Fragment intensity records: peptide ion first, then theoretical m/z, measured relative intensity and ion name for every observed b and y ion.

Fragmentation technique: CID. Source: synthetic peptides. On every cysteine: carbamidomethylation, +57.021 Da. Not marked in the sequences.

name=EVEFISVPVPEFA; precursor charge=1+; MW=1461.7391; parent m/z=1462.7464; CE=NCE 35
463.219 / 21.0 "y4" | 618.313 / 3.0 "b5" | 659.340 / 100.0 "y6"
705.345 / 2.0 "b6" | 758.408 / 6.0 "y7" | 804.414 / 13.0 "b7"
845.440 / 10.0 "y8" | 901.467 / 2.0 "b8" | 958.524 / 2.0 "y9"
1000.535 / 7.0 "b9" | 1105.593 / 2.0 "y10" | 1226.630 / 3.0 "b11"
1234.635 / 1.0 "y11" | 1373.699 / 5.0 "b12"
END

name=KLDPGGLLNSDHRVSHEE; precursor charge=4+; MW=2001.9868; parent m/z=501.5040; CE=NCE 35
148.060 / 3.0 "y1" | 242.186 / 1.0 "b2" | 277.103 / 1.0 "y2"
298.479 / 4.0 "y7³⁺" | 341.200 / 2.0 "b7²⁺" | 357.213 / 6.0 "b3"
378.685 / 2.0 "y6²⁺" | 397.742 / 7.0 "b8²⁺" | 403.846 / 8.0 "y10³⁺"
414.162 / 3.0 "y3" | 416.551 / 2.0 "b12³⁺" | 441.541 / 29.0 "y11³⁺"
447.215 / 20.0 "y7²⁺" | 454.266 / 1.0 "b4" | 454.764 / 2.0 "b9²⁺"
468.585 / 1.0 "b13³⁺" | 479.236 / 8.0 "y12³⁺" | 511.287 / 3.0 "b5"
517.250 / 2.0 "y14³⁺" | 548.244 / 15.0 "y9²⁺" | 549.601 / 43.0 "y15³⁺"
555.793 / 2.0 "b11²⁺" | 568.309 / 25.0 "b6" | 576.304 / 9.0 "b16³⁺"
587.943 / 10.0 "y16³⁺" | 600.262 / 2.0 "y5" | 605.266 / 100.0 "y10²⁺"
619.318 / 13.0 "b17³⁺" | 624.323 / 1.0 "b12²⁺" | 625.638 / 14.0 "y17³⁺"
661.808 / 58.0 "y11²⁺" | 681.393 / 36.0 "b7" | 702.373 / 2.0 "b13²⁺"
718.350 / 3.0 "y12²⁺" | 746.861 / 2.0 "y13²⁺" | 756.363 / 2.0 "y6"
775.371 / 2.0 "y14²⁺" | 794.477 / 3.0 "b8" | 795.423 / 2.0 "b15²⁺"
823.898 / 2.0 "y15²⁺" | 893.422 / 2.0 "y7"
END

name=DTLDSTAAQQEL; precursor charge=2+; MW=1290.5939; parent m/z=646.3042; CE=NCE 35
217.082 / 2.0 "b2" | 261.145 / 12.2 "y2" | 330.166 / 10.2 "b3"
389.203 / 53.0 "y3" | 445.193 / 28.6 "b4" | 517.262 / 81.6 "y4"
532.225 / 42.9 "b5" | 588.299 / 100.0 "y5" | 633.273 / 38.8 "b6"
659.336 / 42.9 "y6" | 704.310 / 67.3 "b7" | 760.384 / 55.1 "y7"
775.347 / 85.7 "b8" | 847.416 / 34.7 "y8" | 903.405 / 87.7 "b9"
962.443 / 30.6 "y9" | 1031.464 / 40.8 "b10" | 1160.507 / 28.6 "b11"
END

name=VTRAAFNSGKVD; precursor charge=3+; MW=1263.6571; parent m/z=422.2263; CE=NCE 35
134.045 / 5.4 "y1" | 201.123 / 6.8 "b2" | 233.113 / 4.1 "y2"
250.153 / 9.5 "b5²⁺" | 253.134 / 9.5 "y5²⁺" | 310.156 / 100.0 "y6²⁺"
323.687 / 29.7 "b6²⁺" | 357.224 / 6.8 "b3" | 361.208 / 2.7 "y3"
380.709 / 41.9 "b7²⁺" | 383.690 / 31.1 "y7²⁺" | 428.262 / 2.7 "b4"
454.727 / 1.4 "y9²⁺" | 499.299 / 41.9 "b5" | 505.262 / 81.1 "y5"
516.783 / 6.8 "b10²⁺" | 532.778 / 29.7 "y10²⁺" | 566.317 / 17.6 "b11²⁺"
583.302 / 40.6 "y11²⁺" | 619.305 / 31.1 "y6" | 646.367 / 51.4 "b6"
760.410 / 8.1 "b7" | 766.373 / 2.7 "y7"
END

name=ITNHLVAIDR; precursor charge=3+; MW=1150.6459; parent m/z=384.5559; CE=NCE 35
175.119 / 4.0 "y1" | 202.119 / 3.0 "y3²⁺" | 215.139 / 9.0 "b2"
233.624 / 2.0 "b4²⁺" | 237.637 / 8.0 "y4²⁺" | 287.171 / 5.0 "y5²⁺"
290.146 / 18.0 "y2" | 329.182 / 1.0 "b3" | 339.700 / 24.0 "b6²⁺"
343.713 / 5.0 "y6²⁺" | 375.219 / 26.0 "b7²⁺" | 403.230 / 24.0 "y3"
412.243 / 10.0 "y7²⁺" | 466.241 / 10.0 "b4" | 469.264 / 60.0 "y8²⁺"
474.267 / 67.0 "y4" | 489.274 / 3.0 "b9²⁺" | 519.788 / 100.0 "y9²⁺"
573.336 / 15.0 "y5" | 579.325 / 7.0 "b5" | 678.393 / 5.0 "b6"
686.420 / 3.0 "y6" | 749.430 / 4.0 "b7"
END

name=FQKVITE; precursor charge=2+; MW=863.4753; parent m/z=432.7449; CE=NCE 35
148.060 / 20.0 "y1" | 249.108 / 44.0 "y2" | 276.134 / 43.0 "b2"
359.211 / 12.0 "y6²⁺" | 362.192 / 5.0 "y3" | 404.229 / 4.0 "b3"
461.261 / 4.0 "y4" | 503.298 / 8.0 "b4" | 589.356 / 100.0 "y5"
616.382 / 43.0 "b5" | 717.429 / 42.0 "b6"
END

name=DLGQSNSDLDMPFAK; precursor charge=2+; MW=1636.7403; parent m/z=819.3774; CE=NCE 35
286.140 / 2.0 "b3" | 365.218 / 5.0 "y3" | 411.215 / 1.0 "y7²⁺"
414.198 / 9.0 "b4" | 462.271 / 100.0 "y4" | 468.728 / 1.0 "y8²⁺"
501.230 / 6.0 "b5" | 512.244 / 2.0 "y9²⁺" | 593.312 / 38.0 "y5"
615.273 / 8.0 "b6" | 676.811 / 14.0 "y12²⁺" | 702.305 / 6.0 "b7"
705.322 / 54.0 "y13²⁺" | 708.339 / 27.0 "y6" | 761.864 / 9.0 "y14²⁺"
930.416 / 10.0 "b9" | 936.450 / 20.0 "y8" | 1023.482 / 26.0 "y9"
1045.443 / 25.0 "b10" | 1137.525 / 21.0 "y10" | 1176.484 / 57.0 "b11"
1224.557 / 53.0 "y11" | 1273.536 / 1.0 "b12" | 1352.615 / 1.0 "y12"
1409.637 / 4.0 "y13" | 1420.605 / 3.0 "b13" | 1491.642 / 8.0 "b14"
END

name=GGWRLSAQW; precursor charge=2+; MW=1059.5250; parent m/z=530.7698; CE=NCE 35
205.097 / 32.0 "y1" | 333.156 / 11.0 "y2" | 404.193 / 11.0 "y3"
428.725 / 20.0 "b8²⁺" | 457.231 / 12.0 "b4" | 473.748 / 6.0 "y7²⁺"
491.225 / 6.0 "y4" | 570.315 / 14.0 "b5" | 604.309 / 8.0 "y5"
657.347 / 31.0 "b6" | 728.384 / 32.0 "b7" | 760.410 / 3.0 "y6"
856.442 / 100.0 "b8"
END

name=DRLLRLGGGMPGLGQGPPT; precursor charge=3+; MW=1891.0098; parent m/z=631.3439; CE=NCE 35
217.118 / 3.0 "y2" | 314.171 / 18.0 "y3" | 371.193 / 9.0 "y4"
499.251 / 2.0 "y5" | 535.300 / 32.0 "b10²⁺" | 556.273 / 7.0 "y6"
612.338 / 2.0 "b12²⁺" | 669.357 / 27.0 "y7" | 697.864 / 10.0 "y15²⁺"
761.420 / 68.0 "b15²⁺" | 789.930 / 100.0 "b16²⁺" | 823.431 / 17.0 "y9"
824.510 / 14.0 "b7" | 838.457 / 10.0 "b17²⁺"
END

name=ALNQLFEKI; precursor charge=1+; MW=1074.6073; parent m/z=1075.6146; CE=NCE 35
389.239 / 15.4 "y3" | 427.230 / 29.5 "b4" | 536.308 / 65.4 "y4"
540.314 / 100.0 "b5" | 649.392 / 34.6 "y5" | 687.382 / 71.8 "b6"
777.451 / 10.3 "y6" | 816.425 / 88.5 "b7" | 891.493 / 60.3 "y7"
944.520 / 65.4 "b8" | 1004.578 / 3.8 "y8"
END

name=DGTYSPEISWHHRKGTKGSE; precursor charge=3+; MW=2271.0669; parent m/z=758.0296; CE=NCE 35
274.103 / 2.0 "b3" | 500.270 / 3.0 "y9²⁺" | 524.199 / 2.0 "b5"
568.800 / 1.0 "y10²⁺" | 578.278 / 2.0 "y6" | 661.839 / 2.0 "y11²⁺"
705.807 / 8.0 "b12²⁺" | 706.373 / 3.0 "y7" | 750.294 / 1.0 "b7"
761.897 / 2.0 "y13²⁺" | 826.419 / 3.0 "y14²⁺" | 874.945 / 100.0 "y15²⁺"
876.416 / 7.0 "b15²⁺" | 918.461 / 79.0 "y16²⁺" | 990.987 / 6.0 "b17²⁺"
999.993 / 57.0 "y17²⁺" | 1050.516 / 4.0 "y18²⁺"
END

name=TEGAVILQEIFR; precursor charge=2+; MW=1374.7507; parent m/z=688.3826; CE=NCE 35
231.098 / 6.0 "b2" | 288.119 / 7.0 "b3" | 322.187 / 22.0 "y2"
359.156 / 12.0 "b4" | 435.271 / 13.0 "y3" | 458.225 / 21.0 "b5"
509.308 / 2.0 "y8²⁺" | 544.827 / 8.0 "y9²⁺" | 564.314 / 28.0 "y4"
571.309 / 22.0 "b6" | 573.338 / 4.0 "y10²⁺" | 637.859 / 6.0 "y11²⁺"
692.373 / 2.0 "y5" | 805.457 / 78.0 "y6" | 812.451 / 11.0 "b8"
918.541 / 100.0 "y7" | 941.494 / 8.0 "b9" | 1017.609 / 36.0 "y8"
1054.578 / 19.0 "b10" | 1088.646 / 3.0 "y9" | 1145.668 / 24.0 "y10"
1201.646 / 7.0 "b11"
END

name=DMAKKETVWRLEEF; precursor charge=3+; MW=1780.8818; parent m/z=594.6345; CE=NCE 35
247.075 / 5.0 "b2" | 295.129 / 4.0 "y2" | 318.112 / 5.0 "b3"
347.182 / 1.0 "y5²⁺" | 352.176 / 2.0 "b6²⁺" | 402.700 / 2.0 "b7²⁺"
424.171 / 2.0 "y3" | 440.222 / 3.0 "y6²⁺" | 446.207 / 2.0 "b4"
452.234 / 3.0 "b8²⁺" | 489.756 / 2.0 "y7²⁺" | 537.255 / 7.0 "y4"
540.280 / 38.0 "y8²⁺" | 545.273 / 7.0 "b9²⁺" | 574.302 / 8.0 "b5"
604.801 / 1.0 "y9²⁺" | 623.324 / 9.0 "b10²⁺" | 668.848 / 4.0 "y10²⁺"
679.866 / 8.0 "b11²⁺" | 693.357 / 7.0 "y5" | 703.344 / 6.0 "b6"
732.896 / 9.0 "y11²⁺" | 744.387 / 41.0 "b12²⁺" | 768.414 / 45.0 "y12²⁺"
804.392 / 2.0 "b7" | 808.909 / 100.0 "b13²⁺" | 833.935 / 3.0 "y13²⁺"
879.436 / 29.0 "y6" | 903.460 / 3.0 "b8" | 978.504 / 3.0 "y7"
END